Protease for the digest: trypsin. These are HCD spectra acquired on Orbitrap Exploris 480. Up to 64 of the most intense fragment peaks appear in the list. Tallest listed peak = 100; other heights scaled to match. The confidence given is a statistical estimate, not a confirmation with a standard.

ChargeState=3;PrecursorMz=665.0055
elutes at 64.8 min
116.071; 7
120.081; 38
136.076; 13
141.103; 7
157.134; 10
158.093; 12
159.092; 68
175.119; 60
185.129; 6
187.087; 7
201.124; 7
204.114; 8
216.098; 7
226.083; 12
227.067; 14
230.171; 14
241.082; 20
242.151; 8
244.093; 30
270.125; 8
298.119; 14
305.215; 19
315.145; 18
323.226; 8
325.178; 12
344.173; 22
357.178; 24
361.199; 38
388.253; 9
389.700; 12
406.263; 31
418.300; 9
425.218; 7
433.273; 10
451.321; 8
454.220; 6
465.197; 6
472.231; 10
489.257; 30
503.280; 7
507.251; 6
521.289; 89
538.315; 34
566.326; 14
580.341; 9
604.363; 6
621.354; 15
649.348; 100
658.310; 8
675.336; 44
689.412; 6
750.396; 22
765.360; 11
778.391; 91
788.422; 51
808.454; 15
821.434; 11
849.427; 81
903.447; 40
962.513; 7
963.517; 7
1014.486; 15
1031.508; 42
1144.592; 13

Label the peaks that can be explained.
175.12 is y1 +R, 361.20 is y2 +W, 489.26 is y3 +Q, 675.34 is y4 +W, 788.42 is y5 +L, 903.45 is y6 +D, 1031.51 is y7 +Q, 1144.59 is y8 +I, 406.26 is b1 +[TMTpro]-T, 521.29 is b2 +D, 649.35 is b3 +Q, 778.39 is b4 +E, 849.43 is b5 +A, 962.51 is b6 +I, 158.09 is y1-NH3, 344.17 is y2-NH3, 472.23 is y3-NH3, 658.31 is y4-NH3, 1014.49 is y7-NH3, 507.25 is y7-H2O^2, 503.28 is b2-H2O, 621.35 is a3, 750.40 is a4, 821.43 is a5, 157.13 is internal-AI-CO, 185.13 is internal-AI, 216.10 is internal-DQ-CO, 242.15 is internal-IQ, 244.09 is internal-DQ, 315.15 is internal-WQ, 357.18 is internal-IQD, 159.09 is immonium W, 305.22 is cleaved tag, 963.52 is b6 M+1

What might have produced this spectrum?
[TMTpro]-TDQEAIQDLWQWR (prob. 0.99)